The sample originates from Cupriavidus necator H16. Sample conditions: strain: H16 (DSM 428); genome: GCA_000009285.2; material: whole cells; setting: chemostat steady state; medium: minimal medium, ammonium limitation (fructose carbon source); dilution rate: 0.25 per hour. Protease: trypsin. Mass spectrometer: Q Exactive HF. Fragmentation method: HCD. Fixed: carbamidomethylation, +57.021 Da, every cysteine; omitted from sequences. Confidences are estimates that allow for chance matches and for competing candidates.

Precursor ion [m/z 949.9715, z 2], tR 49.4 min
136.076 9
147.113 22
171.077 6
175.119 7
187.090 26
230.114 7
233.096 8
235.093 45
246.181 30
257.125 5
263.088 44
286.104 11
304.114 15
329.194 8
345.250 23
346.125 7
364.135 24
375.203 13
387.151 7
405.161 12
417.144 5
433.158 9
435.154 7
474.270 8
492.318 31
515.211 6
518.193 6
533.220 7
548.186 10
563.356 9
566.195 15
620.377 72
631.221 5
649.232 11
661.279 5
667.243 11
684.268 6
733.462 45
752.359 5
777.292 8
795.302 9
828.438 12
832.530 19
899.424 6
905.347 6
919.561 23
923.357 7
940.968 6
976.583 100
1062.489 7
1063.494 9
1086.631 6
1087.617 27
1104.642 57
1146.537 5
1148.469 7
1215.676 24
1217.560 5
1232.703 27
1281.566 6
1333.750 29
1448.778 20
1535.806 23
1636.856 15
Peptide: MMTSDTQQGSVIGAFVVK (99%)
Elemental formula: C81H135N21O27S2; Monoisotopic mass: 1897.9278 Da; Error: +0.4 ppm; Cleavages seen: 16 of 17; Protein match: ABC-type transporter, periplasmic component: HAAT family (H16_A3630, Q0K5N4); Position in protein: 148-165; Taxon: Cupriavidus necator
Matched peaks: y1 (147.113), int(TQ) (230.114), int(MT) (233.096), a2 (235.093), y2 (246.181), int(QQ) (257.125), b2 (263.088), int(TSD-18) (286.104), int(TSD) (304.114), y3 (345.250), b3-18 (346.125), b3 (364.135), int(GAFV) (375.203), int(TSDT) (405.161), b4-18 (433.158), int(MTSD) (435.154), y4 (492.318), b5-18 (548.186), y5 (563.356), b5 (566.195), y6 (620.377), b6-18 (649.232), b6 (667.243), y7 (733.462), b7-18 (777.292), b7 (795.302), y8 (832.530), b8-18 (905.347), y9 (919.561), b8 (923.357), prec-18(2+) (940.968), y10 (976.583), y11-18 (1086.631), y11-17 (1087.617), y11 (1104.642), b11-18 (1148.469), y12-17 (1215.676), y12 (1232.703), y13 (1333.750), y14 (1448.778), y15 (1535.806), y16 (1636.856)